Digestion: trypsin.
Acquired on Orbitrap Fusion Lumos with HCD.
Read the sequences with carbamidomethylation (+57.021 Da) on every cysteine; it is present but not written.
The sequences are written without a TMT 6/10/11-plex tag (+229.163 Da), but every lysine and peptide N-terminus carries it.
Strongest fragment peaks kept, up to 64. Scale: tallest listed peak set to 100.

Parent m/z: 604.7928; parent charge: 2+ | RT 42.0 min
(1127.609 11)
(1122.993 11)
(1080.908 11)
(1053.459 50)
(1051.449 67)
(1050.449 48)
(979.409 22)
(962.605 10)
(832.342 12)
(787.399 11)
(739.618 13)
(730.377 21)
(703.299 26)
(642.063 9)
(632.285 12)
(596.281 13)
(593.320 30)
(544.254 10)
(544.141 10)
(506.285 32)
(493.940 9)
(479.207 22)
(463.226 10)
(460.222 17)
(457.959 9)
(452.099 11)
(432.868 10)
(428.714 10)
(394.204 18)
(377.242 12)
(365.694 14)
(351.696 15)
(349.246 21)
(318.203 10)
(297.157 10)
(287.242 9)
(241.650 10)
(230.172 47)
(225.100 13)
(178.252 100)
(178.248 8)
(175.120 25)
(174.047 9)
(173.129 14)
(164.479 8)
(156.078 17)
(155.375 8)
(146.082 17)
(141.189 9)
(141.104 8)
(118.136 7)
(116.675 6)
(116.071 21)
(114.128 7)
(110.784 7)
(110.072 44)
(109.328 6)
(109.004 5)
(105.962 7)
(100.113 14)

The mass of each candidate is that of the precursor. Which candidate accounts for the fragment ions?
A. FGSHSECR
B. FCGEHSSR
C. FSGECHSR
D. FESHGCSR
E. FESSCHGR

It is D, FESHGCSR. Count of matched b and y ions: 3 for A, 3 for B, 3 for C, 11 for D and 6 for E.

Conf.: 99%
Peaks accounted for:
m/z 230.172: intact tag
m/z 110.072: imm(H)
m/z 506.285: b2
m/z 593.320: b3
m/z 703.299: y6
m/z 175.120: y1
m/z 479.207: y4
m/z 730.377: b4
m/z 349.246: a1
m/z 394.204: b5++
m/z 365.694: b4++
m/z 596.281: precursor-NH3++
m/z 377.242: b1
m/z 832.342: y7
m/z 787.399: b5